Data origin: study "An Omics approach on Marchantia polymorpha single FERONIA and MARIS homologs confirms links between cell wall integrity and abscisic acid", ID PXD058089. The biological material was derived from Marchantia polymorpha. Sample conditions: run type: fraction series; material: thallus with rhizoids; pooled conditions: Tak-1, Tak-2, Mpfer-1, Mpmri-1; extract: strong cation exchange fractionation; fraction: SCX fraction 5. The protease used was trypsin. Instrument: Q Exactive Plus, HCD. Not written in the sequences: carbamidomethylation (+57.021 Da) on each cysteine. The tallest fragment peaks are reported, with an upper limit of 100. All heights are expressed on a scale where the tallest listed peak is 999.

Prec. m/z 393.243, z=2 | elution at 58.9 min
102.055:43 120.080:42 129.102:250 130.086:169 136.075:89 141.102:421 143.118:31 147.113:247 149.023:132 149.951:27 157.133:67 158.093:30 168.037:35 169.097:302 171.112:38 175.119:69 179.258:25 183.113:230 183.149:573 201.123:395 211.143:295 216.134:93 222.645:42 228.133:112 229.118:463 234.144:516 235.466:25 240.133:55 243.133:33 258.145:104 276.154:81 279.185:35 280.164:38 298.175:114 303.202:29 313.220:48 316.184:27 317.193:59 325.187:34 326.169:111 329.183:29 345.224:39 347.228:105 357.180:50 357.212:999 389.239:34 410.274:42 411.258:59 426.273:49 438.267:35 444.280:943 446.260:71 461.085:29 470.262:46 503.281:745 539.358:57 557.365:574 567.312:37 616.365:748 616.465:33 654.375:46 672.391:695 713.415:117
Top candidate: LDLPLSK
Match probability: 60%
Competing matches: LDLPISK - 35%
Observed mass: 784.471 Da
What each peak is under the best match: 129.10 is y1-H2O, 130.09 is y1-NH3, 147.11 is y1, 201.12 is a2, 216.13 is y2-H2O, 222.65 is y4 2+, 229.12 is b2, 234.14 is y2, 279.19 is y5 2+, 280.16 is int(PLS-H2O), 298.18 is int(PLS), 326.17 is int(DLP), 347.23 is y3, 411.26 is int(LPLS), 426.27 is y4-H2O, 444.28 is y4, 539.36 is y5-H2O, 557.37 is y5, 654.38 is y6-H2O, 672.39 is y6